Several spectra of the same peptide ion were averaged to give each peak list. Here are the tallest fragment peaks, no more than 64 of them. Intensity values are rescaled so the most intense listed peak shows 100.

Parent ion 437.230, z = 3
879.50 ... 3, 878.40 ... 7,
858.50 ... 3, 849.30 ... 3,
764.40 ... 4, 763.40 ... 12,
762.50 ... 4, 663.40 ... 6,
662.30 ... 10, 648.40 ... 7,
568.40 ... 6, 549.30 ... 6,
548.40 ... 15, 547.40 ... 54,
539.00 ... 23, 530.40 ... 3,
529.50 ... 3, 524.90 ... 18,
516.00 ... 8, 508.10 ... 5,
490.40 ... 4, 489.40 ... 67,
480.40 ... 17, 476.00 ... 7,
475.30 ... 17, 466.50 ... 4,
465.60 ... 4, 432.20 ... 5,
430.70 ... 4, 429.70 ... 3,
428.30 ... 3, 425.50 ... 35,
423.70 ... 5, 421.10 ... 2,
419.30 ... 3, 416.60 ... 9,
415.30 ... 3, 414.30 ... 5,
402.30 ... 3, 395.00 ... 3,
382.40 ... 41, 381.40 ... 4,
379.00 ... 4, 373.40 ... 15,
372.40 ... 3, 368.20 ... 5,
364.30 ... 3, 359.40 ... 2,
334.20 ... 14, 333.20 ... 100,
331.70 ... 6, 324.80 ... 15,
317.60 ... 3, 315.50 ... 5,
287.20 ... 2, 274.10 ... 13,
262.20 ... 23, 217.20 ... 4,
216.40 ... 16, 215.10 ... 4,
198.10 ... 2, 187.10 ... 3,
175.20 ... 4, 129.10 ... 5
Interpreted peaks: 175.20 y(1) +R; 262.20 y(2) +S; 333.20 y(3) +A; 432.20 y(4) +V; 547.40 y(5) +D; 274.10 y(5)^2; 648.40 y(6) +T; 324.80 y(6)^2; 381.40 y(7)^2 +L; 662.30 b(6); 331.70 b(6)^2; 763.40 b(7) +T; 382.40 b(7)^2; 878.40 b(8) +D; 489.40 b(9)^2 +V; 524.90 b(10)^2 +A; 568.40 b(11)^2 +S; 414.30 y(4)-18; 858.50 y(8)-18; 539.00 y(10)-18^2; 373.40 b(7)-18^2; 480.40 b(9)-18^2; 548.40 y(5) M+1; 663.40 b(6) M+1; 764.40 b(7) M+1; 879.50 b(8) M+1
Candidate: SKFADLTDVASR (99%)
Chemical formula: C56H92N16O20
Calculated monoisotopic mass: 1308.6674 Da
Bond coverage: 7 of 11
From protein: Glial fibrillary acidic protein (Gfap, P47819)
Residues: 257-268
Organism: Rattus norvegicus
Order not fixed by the main ion series: S1-D5

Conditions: Sample source (organism): Rattus norvegicus. Fragmentation was done with CID. Fragments were measured at unit resolution, so match them within 0.5 m/z.